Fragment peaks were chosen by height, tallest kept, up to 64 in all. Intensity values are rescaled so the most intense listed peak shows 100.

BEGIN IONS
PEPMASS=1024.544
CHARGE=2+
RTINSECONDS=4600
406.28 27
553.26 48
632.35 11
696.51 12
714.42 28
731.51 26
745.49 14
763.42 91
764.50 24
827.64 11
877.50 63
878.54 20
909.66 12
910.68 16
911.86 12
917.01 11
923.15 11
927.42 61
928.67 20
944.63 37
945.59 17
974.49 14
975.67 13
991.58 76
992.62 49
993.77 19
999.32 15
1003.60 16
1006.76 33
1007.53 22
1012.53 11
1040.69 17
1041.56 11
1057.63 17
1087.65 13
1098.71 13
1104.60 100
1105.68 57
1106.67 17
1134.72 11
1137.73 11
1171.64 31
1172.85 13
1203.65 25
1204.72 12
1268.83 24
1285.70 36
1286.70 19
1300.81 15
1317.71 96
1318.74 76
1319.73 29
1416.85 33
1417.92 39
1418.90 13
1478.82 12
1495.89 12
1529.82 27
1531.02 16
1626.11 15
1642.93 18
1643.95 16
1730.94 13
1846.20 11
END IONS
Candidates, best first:
1. TNVGFLVNVLNNPIFSN[Deamidated]GK	0.90
Modified residues: deamidation on N17; Elemental formula: C93H146N24O28; Bond coverage: 11 of 18; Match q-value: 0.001; Order not fixed by the main ion series: T1-N2, V3-F5, P13-I14, S16-K19
Fragment assignments: 406.28 -> y_4, 553.26 -> y_5, 763.42 -> y_7, 877.50 -> y_8, 991.58 -> y_9, 1104.60 -> y_10, 1203.65 -> y_11, 1317.71 -> y_12, 1416.85 -> y_13, 1529.82 -> y_14, 917.01 -> y_17²⁺, 632.35 -> b_6, 731.51 -> b_7, 944.63 -> b_9, 1057.63 -> b_10, 1171.64 -> b_11, 1285.70 -> b_12, 1495.89 -> b_14, 1642.93 -> b_15, 745.49 -> y_7-H2O, 1087.65 -> y_10-NH3, 714.42 -> b_7-NH3, 1040.69 -> b_10-NH3, 1478.82 -> b_14-NH3, 764.50 -> y_7+i, 878.54 -> y_8+i, 945.59 -> b_9+i, 992.62 -> y_9+i, 1041.56 -> b_10-NH3+i, 1105.68 -> y_10+i, 1204.72 -> y_11+i, 1286.70 -> b_12+i, 1318.74 -> y_12+i, 1643.95 -> b_15+i

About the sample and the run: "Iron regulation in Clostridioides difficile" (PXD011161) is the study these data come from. The sample is from Clostridioides difficile 050-P50-2011. Experimental condition: material: cells (cytoplasmic proteome); genotype: wild type; treatment: low iron; dose: 0.2 µM iron; time: exponential growth phase; medium: Clostridium difficile minimal medium (CDMM). The proteins underwent trypsin digestion. Setup: LTQ Orbitrap Elite, CID. MS2 resolution: low (0.5 m/z tolerance).